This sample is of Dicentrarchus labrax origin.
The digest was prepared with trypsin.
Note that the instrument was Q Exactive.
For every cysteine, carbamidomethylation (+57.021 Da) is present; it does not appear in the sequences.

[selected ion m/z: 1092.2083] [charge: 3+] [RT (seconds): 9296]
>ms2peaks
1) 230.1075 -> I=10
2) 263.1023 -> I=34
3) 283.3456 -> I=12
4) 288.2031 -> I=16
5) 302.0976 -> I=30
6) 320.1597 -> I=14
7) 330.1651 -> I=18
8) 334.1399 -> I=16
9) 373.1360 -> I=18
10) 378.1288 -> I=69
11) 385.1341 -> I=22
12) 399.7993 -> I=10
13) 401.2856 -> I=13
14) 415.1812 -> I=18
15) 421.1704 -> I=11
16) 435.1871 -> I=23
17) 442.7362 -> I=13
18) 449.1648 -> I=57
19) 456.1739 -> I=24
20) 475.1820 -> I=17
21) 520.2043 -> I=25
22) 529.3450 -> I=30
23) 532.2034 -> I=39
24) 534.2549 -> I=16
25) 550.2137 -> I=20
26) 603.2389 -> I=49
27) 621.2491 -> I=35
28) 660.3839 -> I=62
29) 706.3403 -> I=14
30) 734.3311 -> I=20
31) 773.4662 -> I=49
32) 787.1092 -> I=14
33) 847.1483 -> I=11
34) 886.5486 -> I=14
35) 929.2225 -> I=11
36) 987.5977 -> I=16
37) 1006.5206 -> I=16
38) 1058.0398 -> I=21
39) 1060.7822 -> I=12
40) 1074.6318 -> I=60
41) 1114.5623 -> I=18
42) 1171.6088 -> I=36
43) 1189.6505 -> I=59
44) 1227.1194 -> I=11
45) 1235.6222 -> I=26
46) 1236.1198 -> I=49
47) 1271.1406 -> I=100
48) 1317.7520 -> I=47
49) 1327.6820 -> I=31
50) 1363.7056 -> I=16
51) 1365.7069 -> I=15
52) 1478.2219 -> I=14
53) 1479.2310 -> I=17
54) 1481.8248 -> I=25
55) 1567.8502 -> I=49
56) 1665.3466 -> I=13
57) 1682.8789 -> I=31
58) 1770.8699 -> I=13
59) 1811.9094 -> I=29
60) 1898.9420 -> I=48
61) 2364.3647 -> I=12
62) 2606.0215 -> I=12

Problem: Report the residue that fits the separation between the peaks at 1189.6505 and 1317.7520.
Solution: The difference is 128.1015, which corresponds to lysine (K), residue mass 128.0950.

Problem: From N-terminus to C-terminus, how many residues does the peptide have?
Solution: It has 29 residues.

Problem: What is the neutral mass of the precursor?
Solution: Subtract 1.00728 from the m/z and multiply the result by 3: 3273.603 Da.

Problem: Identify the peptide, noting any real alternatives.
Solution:
* TAFDDAIAELDTLSEDSYKDSTLIMQLLR: confident

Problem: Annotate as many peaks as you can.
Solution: 263.1023 is int FD, 288.2031 is y_2, 302.0976 is int DDA, 320.1597 is b_3, 330.1651 is int LDT, 334.1399 is int AFD, 378.1288 is int FDD, 401.2856 is y_3, 415.1812 is int DDAI, 435.1871 is b_4, 449.1648 is int AFDD, 529.3450 is y_4, 532.2034 is b_5-18, 550.2137 is b_5, 603.2389 is b_6-18, 621.2491 is b_6, 660.3839 is y_5, 706.3403 is a_7, 734.3311 is b_7, 773.4662 is y_6, 886.5486 is y_7, 987.5977 is y_8, 1006.5206 is y_17^2, 1074.6318 is y_9, 1114.5623 is y_19^2, 1189.6505 is y_10, 1227.1194 is y_21-17^2, 1235.6222 is y_21^2, 1236.1198 is y_21^2 iso1, 1271.1406 is y_22^2, 1317.7520 is y_11, 1327.6820 is y_23^2, 1478.2219 is y_26^2, 1567.8502 is y_13, 1682.8789 is y_14, 1811.9094 is y_15, 1898.9420 is y_16